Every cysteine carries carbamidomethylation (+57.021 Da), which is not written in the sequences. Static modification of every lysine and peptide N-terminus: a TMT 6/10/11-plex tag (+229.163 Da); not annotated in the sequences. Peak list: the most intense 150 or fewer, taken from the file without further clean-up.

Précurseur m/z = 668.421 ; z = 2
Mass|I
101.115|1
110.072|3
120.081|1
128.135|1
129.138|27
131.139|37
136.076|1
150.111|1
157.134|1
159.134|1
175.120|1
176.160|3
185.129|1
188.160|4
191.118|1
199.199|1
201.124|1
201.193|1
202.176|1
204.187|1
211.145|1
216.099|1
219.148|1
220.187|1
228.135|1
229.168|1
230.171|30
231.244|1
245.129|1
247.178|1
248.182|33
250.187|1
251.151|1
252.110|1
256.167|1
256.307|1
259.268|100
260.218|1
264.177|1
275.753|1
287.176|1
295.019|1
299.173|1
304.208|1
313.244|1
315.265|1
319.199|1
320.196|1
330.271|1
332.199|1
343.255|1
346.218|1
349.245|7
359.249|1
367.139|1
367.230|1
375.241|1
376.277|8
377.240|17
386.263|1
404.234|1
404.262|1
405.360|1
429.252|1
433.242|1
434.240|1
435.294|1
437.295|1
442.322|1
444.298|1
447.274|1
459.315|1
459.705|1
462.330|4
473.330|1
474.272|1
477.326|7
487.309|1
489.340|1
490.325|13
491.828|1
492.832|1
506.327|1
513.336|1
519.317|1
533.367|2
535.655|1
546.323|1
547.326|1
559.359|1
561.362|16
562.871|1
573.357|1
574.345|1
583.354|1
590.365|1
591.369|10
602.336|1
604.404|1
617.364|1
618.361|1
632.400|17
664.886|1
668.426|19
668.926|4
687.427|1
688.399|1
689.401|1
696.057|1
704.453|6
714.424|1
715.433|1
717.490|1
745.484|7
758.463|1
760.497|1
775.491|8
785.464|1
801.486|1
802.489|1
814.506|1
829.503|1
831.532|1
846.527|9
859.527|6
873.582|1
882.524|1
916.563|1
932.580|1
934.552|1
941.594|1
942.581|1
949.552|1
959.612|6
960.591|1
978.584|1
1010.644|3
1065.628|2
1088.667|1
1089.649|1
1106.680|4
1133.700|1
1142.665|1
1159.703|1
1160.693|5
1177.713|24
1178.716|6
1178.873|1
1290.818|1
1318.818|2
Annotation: [(120.081, "imm. F"), (128.135, "tag reporter"), (129.138, "tag reporter"), (131.139, "tag reporter"), (230.171, "intact tag"), (256.167, "LAA internal"), (299.173, "ALN internal"), (349.245, "a1"), (359.249, "y1-NH3"), (376.277, "y1"), (377.240, "b1"), (459.315, "y2-H2O"), (462.330, "a2"), (477.326, "y2"), (490.325, "b2"), (533.367, "a3"), (561.362, "b3"), (573.357, "y3-H2O"), (574.345, "y3-NH3"), (591.369, "y3"), (604.404, "a4"), (632.400, "b4"), (668.426, "p^2+"), (668.926, "p^2+ iso1"), (687.427, "y4-NH3"), (704.453, "y4"), (717.490, "a5"), (745.484, "b5"), (758.463, "y5-NH3"), (775.491, "y5"), (829.503, "y6-NH3"), (831.532, "a6"), (846.527, "y6"), (859.527, "b6"), (941.594, "y7-H2O"), (959.612, "y7")]
Leading candidate: FLAALNTK (confident, 99%)
Modifications: only the fixed ones
Molecular formula: C57[13C]8H108N12[15N]2O15
Calculated mass: 1334.8328 Da
Backbone bonds with an ion: 7 of 7
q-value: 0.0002
Protein match: Probable anti-sigma-M factor YhdL (yhdL, O07581)
Taxon: Bacillus subtilis
Neutral mass: 1334.827 Da
Stretches of unproven order: none

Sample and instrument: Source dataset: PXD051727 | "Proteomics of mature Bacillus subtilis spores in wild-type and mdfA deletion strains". Source species: Bacillus subtilis PY79. Peptides were generated by digestion with trypsin. The measurements were made on Orbitrap Fusion.